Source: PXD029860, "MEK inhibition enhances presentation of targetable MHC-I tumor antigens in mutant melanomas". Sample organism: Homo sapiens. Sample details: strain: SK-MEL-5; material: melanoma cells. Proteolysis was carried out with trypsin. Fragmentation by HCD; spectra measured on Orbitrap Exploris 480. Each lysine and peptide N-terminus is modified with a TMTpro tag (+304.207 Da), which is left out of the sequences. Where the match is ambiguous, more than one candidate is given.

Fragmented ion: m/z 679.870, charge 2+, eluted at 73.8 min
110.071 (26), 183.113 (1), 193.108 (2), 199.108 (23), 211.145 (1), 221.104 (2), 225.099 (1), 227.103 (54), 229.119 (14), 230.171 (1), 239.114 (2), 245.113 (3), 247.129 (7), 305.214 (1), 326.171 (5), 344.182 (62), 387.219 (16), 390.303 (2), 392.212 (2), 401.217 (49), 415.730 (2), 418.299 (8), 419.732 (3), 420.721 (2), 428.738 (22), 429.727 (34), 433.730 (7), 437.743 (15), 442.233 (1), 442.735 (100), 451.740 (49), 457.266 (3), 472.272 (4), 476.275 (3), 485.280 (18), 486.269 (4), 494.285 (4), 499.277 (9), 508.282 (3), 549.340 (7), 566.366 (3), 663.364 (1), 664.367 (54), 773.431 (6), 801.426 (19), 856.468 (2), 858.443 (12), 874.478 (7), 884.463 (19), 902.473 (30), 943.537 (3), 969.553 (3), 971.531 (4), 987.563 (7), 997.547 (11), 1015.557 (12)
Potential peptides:
  LMDHTIPEV, very strong, 99%
Modified residues: only the fixed ones
Chemical formula: C54[13C]7H100N12[15N]2O18S
Species: Homo sapiens
Measured neutral mass: 1357.725 Da
Stretches of unproven order: E8-V9
Assigned peaks:
* 110.071 = H immonium
* 199.108 = internal PE-CO
* 211.145 = internal IP
* 221.104 = internal HT-H2O
* 227.103 = internal PE
* 229.119 = y2-H2O
* 239.114 = internal HT
* 247.129 = y2
* 305.214 = intact tag
* 326.171 = y3-H2O
* 344.182 = y3
* 390.303 = a1
* 392.212 = b4-H2O 2+
* 401.217 = b4 2+
* 418.299 = b1
* 442.735 = b5-H2O 2+
* 451.740 = b5 2+
* 457.266 = y4
* 499.277 = b6-H2O 2+
* 508.282 = b6 2+
* 549.340 = b2
* 664.367 = b3
* 773.431 = a4
* 801.426 = b4
* 874.478 = a5
* 884.463 = b5-H2O
* 902.473 = b5
* 987.563 = a6
* 997.547 = b6-H2O
* 1015.557 = b6